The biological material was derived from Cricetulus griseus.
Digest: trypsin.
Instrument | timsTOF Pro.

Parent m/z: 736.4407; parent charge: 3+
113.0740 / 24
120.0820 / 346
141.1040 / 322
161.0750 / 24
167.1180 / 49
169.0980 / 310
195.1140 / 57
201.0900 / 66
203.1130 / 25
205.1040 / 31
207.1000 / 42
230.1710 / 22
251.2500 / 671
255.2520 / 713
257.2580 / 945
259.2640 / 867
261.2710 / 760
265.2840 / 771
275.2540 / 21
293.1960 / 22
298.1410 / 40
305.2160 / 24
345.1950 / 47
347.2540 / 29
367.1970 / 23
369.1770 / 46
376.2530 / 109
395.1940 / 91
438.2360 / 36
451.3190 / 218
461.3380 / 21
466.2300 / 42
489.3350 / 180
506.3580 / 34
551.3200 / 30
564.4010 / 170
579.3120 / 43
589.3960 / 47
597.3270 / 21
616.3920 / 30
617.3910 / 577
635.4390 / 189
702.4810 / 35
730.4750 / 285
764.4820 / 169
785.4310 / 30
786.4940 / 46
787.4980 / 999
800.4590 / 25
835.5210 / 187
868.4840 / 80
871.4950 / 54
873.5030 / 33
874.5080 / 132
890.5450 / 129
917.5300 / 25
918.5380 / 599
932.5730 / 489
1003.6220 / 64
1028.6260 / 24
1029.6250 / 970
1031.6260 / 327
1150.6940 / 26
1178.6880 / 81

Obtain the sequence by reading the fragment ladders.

The 3+ precursor ion, m/z 736.4407, has neutral mass 2206.300 Da.

y ladder as read from the C-terminus, with water plus a proton (19.018) as the base:
y1 451.3190: +432.3012 = K(+304.21)
y2 564.4010: +113.0820 = L/I
y3 635.4390: +71.0380 = A
y4 764.4820: +129.0430 = E
y5 835.5210: +71.0390 = A
y6 932.5730: +97.0520 = P
y7 1029.6250: +97.0520 = P
Last y ion to MH+: 1177.68 = a gap, not read here

Reading the b ions from the N-terminus, with a proton (1.007) as the start:
b1 376.2530: +375.2457 = A with the terminal +304.21
b2 489.3350: +113.0820 = L/I
b3 617.3910: +128.0560 = Q
b4 730.4750: +113.0840 = L/I
b5 787.4980: +57.0230 = G
b6 918.5380: +131.0400 = M
b7 1031.6260: +113.0880 = L/I
b8 1178.6880: +147.0620 = F

The peptide that matches is (tmtpro)-ALQLGMLFPPAEALK(tmtpro), with a calculated mass of 2206.304 Da. The mass differences alone cannot distinguish L from I.

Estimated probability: 0.99
Peak assignments:
| m/z | ion |
|---|---|
| 120.0820 | Imm-F |
| 167.1180 | PP-CO internal |
| 169.0980 | PA internal |
| 195.1140 | PP internal |
| 298.1410 | PAE internal |
| 305.2160 | cleaved tag |
| 369.1770 | PAEA internal |
| 376.2530 | b1 |
| 395.1940 | PPAE internal |
| 451.3190 | y1 |
| 461.3380 | a2 |
| 466.2300 | PPAEA internal |
| 489.3350 | b2 |
| 564.4010 | y2 |
| 579.3120 | PPAEAL internal |
| 589.3960 | a3 |
| 617.3910 | b3 |
| 635.4390 | y3 |
| 702.4810 | a4 |
| 730.4750 | b4 |
| 764.4820 | y4 |
| 787.4980 | b5 |
| 835.5210 | y5 |
| 890.5450 | a6 |
| 918.5380 | b6 |
| 932.5730 | y6 |
| 1003.6220 | a7 |
| 1029.6250 | y7 |
| 1031.6260 | b7 |
| 1150.6940 | a8 |
| 1178.6880 | b8 |